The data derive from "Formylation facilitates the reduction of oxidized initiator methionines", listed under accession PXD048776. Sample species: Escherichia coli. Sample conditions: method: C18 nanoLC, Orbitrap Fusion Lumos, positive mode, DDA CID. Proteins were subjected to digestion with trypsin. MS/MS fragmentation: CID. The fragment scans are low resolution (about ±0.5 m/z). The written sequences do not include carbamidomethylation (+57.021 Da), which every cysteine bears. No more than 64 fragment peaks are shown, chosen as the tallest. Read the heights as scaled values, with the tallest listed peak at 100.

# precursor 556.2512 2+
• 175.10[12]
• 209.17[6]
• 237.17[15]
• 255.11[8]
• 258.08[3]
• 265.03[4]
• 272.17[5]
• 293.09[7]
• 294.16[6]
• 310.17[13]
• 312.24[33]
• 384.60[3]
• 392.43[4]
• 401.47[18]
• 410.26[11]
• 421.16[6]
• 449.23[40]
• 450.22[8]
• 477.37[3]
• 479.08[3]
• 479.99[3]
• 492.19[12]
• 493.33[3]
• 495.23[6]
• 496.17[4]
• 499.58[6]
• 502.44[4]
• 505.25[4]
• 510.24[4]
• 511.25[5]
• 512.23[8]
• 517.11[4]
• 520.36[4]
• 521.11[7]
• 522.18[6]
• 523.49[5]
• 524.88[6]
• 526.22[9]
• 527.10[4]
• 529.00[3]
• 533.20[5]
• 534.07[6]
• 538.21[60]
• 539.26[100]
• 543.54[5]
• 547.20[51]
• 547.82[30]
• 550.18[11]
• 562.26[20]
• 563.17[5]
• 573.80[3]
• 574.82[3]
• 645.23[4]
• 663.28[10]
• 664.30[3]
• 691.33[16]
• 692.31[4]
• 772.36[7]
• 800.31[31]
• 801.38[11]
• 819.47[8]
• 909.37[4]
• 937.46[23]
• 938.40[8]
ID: M[Dioxidation]EQELHHR
Confidence: highly likely, 90%
Not ruled out: none in contention
Elemental formula: C44H70N16O16S
Protein's organism: Escherichia coli
Stretches of unproven order: M1-E2
Interpreted peaks: 175.10 = y1 | 312.24 = y2 | 449.23 = y3 | 562.26 = y4 | 691.33 = y5 | 819.47 = y6 | 410.26 = y6²⁺ | 293.09 = b2 | 421.16 = b3 | 550.18 = b4 | 663.28 = b5 | 800.31 = b6 | 937.46 = b7 | 533.20 = b4-NH3 | 645.23 = b5-H2O | 265.03 = a2 | 772.36 = a6 | 909.37 = a7 | 547.20 = p-H2O²⁺ | 450.22 = y3 isotope | 563.17 = y4 isotope | 664.30 = b5 isotope | 692.31 = y5 isotope | 938.40 = b7 isotope